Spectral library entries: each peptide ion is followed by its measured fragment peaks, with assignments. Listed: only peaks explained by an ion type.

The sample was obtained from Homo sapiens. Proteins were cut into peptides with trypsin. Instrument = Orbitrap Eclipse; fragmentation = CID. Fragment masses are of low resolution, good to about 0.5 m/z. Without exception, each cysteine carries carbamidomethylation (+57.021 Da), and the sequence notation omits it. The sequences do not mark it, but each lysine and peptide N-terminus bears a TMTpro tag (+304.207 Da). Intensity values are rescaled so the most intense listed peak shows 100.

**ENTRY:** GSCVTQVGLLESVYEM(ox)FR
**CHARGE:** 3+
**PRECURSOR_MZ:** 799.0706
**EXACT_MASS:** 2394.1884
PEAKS
{469.23, 25.7} [y3]
{598.33, 54.5} [y4]
{599.35, 18.9} [y4 isotope]
{603.99, 100.0} [b9^2+]
{660.52, 96.7} [b10^2+]
{724.84, 31.9} [b11^2+]
{761.36, 73.7} [y5]
{762.41, 40.2} [y5 isotope]
{768.58, 28.4} [b12^2+]
{781.40, 13.8} [a5]
{809.13, 54.5} [b13-18^2+]
{860.45, 25.0} [y6]
{861.45, 12.0} [y6 isotope]
{899.73, 32.2} [b14^2+]
{937.48, 12.5} [b6]
{947.46, 37.1} [y7]
{948.45, 18.8} [y7 isotope]
{964.23, 28.5} [b15^2+]
{1036.57, 32.1} [b7]
{1037.73, 34.5} [b16^2+]
{1076.48, 42.7} [y8]
{1077.51, 17.0} [y8 isotope]
{1111.27, 14.8} [b17^2+]
{1189.63, 12.1} [y9]
{1206.66, 12.9} [b9]
Probability correct: 99%